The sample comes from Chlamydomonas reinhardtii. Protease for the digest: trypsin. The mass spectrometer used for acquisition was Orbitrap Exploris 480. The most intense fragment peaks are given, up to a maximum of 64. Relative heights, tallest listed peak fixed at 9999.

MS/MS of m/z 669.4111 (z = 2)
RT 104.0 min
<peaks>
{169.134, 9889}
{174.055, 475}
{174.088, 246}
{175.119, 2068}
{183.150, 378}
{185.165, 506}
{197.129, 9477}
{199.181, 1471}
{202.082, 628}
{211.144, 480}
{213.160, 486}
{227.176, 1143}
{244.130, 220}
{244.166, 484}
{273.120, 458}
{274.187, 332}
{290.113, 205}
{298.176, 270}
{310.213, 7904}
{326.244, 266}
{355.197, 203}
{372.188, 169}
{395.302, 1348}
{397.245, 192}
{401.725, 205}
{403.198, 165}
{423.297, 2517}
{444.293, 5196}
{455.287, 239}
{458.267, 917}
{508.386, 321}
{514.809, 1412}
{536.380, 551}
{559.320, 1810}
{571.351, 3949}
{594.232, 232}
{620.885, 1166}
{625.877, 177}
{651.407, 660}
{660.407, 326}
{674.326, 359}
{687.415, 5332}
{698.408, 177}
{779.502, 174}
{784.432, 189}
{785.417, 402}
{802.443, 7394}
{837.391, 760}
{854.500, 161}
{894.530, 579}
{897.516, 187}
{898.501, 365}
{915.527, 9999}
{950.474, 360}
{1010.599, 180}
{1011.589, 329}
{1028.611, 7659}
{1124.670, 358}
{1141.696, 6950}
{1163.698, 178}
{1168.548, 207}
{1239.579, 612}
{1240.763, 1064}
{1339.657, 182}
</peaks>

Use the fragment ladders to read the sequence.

A precursor at m/z 669.4111 with charge 2+ means a neutral mass of 1336.808 Da.

y ions: C-terminus first, starting mass water plus a proton (19.018):
y1 175.119: +156.101 = R
y2 274.187: +99.068 = V
y4 444.293: +170.106 = a gap (could be A + V, or G + L/I, in either order)
y5 559.320: +115.027 = D
y6 687.415: +128.095 = K
y7 802.443: +115.028 = D
y8 915.527: +113.084 = L/I
y9 1028.611: +113.084 = L/I
y10 1141.696: +113.085 = L/I
y11 1240.763: +99.067 = V
Delta (MH+ - last y): 97.05 = P

b series, N-terminal residue first, counted from a proton (1.007):
b2 197.129: +196.122 = a gap (could be P + V, in either order)
b3 310.213: +113.084 = L/I
b4 423.297: +113.084 = L/I
b5 536.380: +113.083 = L/I
b6 651.407: +115.027 = D
b7 779.502: +128.095 = K
b8 894.530: +115.028 = D
b ion 1163.698: +269.168 = a gap (could be L/I + R, in either order)
From the last b ion up to MH+ less water: 156.11 = R

These singly charged ions give only part of the sequence: PVLLLDKD[170.106 Da]VR. Read L as L or I.

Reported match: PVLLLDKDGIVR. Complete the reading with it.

GI weighs 170.106, for the gap of 170.106.
Total: 1336.808 Da calculated, 1336.808 Da from the precursor.

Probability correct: 99%
Peak annotations: 169.134 (a2), 175.119 (y1), 185.165 (int VL-CO), 197.129 (b2), 199.181 (int LL-CO), 213.160 (int VL), 227.176 (int LL), 244.130 (int DK), 274.187 (y2), 310.213 (b3), 326.244 (int VLL), 395.302 (a4), 401.725 (y7 2+), 423.297 (b4), 444.293 (y4), 455.287 (int LLLD), 458.267 (y8 2+), 508.386 (a5), 514.809 (y9 2+), 536.380 (b5), 559.320 (y5), 571.351 (y10 2+), 620.885 (y11 2+), 651.407 (b6), 660.407 (prec-H2O 2+), 687.415 (y6), 779.502 (b7), 784.432 (y7-H2O), 785.417 (y7-NH3), 802.443 (y7), 894.530 (b8), 897.516 (y8-H2O), 898.501 (y8-NH3), 915.527 (y8), 1010.599 (y9-H2O), 1011.589 (y9-NH3), 1028.611 (y9), 1124.670 (y10-NH3), 1141.696 (y10), 1163.698 (b11), 1240.763 (y11)